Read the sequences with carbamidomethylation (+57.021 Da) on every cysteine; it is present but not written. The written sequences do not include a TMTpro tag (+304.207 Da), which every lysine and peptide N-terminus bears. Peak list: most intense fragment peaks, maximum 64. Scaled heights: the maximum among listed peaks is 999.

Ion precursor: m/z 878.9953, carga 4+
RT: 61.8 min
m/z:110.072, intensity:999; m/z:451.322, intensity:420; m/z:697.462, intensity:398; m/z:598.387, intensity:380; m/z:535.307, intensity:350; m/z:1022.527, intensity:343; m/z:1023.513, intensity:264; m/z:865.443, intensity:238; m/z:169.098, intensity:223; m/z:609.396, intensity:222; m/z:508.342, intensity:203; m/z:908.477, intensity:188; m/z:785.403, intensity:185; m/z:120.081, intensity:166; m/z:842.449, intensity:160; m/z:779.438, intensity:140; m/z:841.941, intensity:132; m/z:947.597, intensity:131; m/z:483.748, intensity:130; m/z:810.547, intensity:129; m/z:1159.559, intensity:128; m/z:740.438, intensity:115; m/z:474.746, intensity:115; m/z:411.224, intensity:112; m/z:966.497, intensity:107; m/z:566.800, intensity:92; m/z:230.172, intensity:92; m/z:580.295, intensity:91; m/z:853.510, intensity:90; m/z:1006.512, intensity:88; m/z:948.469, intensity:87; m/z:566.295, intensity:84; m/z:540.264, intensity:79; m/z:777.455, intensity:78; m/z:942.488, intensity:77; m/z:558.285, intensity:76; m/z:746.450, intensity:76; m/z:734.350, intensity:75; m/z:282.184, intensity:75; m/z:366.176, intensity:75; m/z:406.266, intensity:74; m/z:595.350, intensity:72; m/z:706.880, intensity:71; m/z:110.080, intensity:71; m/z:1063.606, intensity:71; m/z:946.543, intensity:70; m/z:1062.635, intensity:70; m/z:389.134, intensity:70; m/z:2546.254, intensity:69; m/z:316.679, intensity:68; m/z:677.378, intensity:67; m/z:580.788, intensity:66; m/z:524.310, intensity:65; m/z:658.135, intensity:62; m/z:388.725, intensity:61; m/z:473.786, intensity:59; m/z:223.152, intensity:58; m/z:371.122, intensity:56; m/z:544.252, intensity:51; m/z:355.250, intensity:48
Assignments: 110.072 -> H immonium | 451.322 -> y_1 | 697.462 -> y_3 | 598.387 -> y_2 | 535.307 -> b_2 | 1022.527 -> b_6 | 169.098 -> internal PA | 908.477 -> b_5 | 785.403 -> b_11++ | 120.081 -> F immonium | 842.449 -> b_12++ 13C | 779.438 -> b_4 | 841.941 -> b_12++ | 947.597 -> y_5 | 810.547 -> y_4 | 1159.559 -> b_7 | 411.224 -> internal PALE | 580.295 -> b_7++ | 282.184 -> internal PAL | 406.266 -> b_1 | 595.350 -> internal PALEIA | 1062.635 -> y_6 | 524.310 -> internal PALEI
Rank 1: TEPFENHPALEIAEQLTLLDHLVFK
Conf.: confident, 99%
Elemental formula: C150[13C]14H256N34[15N]4O46 | Error: +8.8 ppm | Intensity explained: 59%

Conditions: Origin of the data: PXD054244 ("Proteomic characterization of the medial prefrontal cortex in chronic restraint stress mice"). The sample was taken from Mus musculus. Recorded for this sample: material: medial prefrontal cortex. Digestion enzyme: trypsin. Data acquired on Orbitrap Fusion Lumos.